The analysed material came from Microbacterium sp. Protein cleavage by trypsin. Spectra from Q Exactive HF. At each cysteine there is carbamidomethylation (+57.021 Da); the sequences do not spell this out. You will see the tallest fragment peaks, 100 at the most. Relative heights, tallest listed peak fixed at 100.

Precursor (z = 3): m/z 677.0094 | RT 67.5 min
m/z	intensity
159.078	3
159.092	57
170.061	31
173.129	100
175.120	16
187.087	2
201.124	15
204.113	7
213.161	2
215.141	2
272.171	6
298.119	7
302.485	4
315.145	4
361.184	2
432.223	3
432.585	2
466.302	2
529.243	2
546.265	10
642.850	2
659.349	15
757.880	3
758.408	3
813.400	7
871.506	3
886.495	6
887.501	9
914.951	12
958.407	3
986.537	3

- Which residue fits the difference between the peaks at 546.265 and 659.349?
  Here the gap is 113.084, a match for leucine or isoleucine (L/I) with its residue mass of 113.084.

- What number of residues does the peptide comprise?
  A total of 18 residues.

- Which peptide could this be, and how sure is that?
    TVWQDDAARDLVLNAGER - 99%

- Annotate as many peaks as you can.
  imm(W) (159.092), a2 (173.129), y1 (175.120), b2 (201.124), int LV (213.161), int WQ (315.145), y3 (361.184), y4 (432.223), y5-NH3 (529.243), y5 (546.265), y12 2+ (642.850), y6 (659.349), y14 2+ (757.880), y7 (758.408), y15-NH3 2+ (813.400), y8 (871.506), y16 2+ (914.951), y9 (986.537)